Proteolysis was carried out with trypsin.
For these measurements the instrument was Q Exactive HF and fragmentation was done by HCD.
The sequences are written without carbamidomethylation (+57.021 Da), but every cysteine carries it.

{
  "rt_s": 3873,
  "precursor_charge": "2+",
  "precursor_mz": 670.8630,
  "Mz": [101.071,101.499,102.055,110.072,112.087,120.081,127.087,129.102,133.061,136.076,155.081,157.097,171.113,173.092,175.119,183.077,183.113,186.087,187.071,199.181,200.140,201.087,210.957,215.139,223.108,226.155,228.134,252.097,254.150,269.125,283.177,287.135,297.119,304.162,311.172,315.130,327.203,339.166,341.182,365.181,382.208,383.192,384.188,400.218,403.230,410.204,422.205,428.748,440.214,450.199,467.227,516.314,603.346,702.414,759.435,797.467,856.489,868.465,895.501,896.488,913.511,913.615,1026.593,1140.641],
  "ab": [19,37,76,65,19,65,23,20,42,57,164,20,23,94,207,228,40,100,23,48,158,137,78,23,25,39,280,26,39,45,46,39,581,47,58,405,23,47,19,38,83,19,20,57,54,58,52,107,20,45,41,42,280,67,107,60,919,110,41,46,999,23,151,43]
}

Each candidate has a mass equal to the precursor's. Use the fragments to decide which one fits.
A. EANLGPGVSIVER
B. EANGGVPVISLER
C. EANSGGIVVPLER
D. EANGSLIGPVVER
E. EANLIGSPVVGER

The answer is EANLGPGVSIVER, option A.

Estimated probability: 99%
Peak annotations: 913.511: y9, 856.489: y8, 297.119: b3-H2O, 315.130: b3, 603.346: y5, 228.134: NL internal, 183.077: b2-H2O, 175.119: y1, 155.081: GP internal, 200.140: NL-CO internal, 1026.593: y10, 201.087: b2, 759.435: y7, 428.748: y8++, 186.087: AN internal, 173.092: a2, 382.208: NLGP internal, 102.055: a1, 702.414: y6, 410.204: b4-H2O, 311.172: GPGV internal, 403.230: y3, 304.162: y2, 896.488: y9-NH3, 1140.641: y11, 516.314: y4, 467.227: b5-H2O, 895.501: y9-H2O, 254.150: PGV internal, 287.135: a3, 127.087: GP-CO internal, 171.113: LG internal, 157.097: GV internal, 129.102: GV-CO internal, 341.182: PGVS internal, 112.087: immonium R-NH3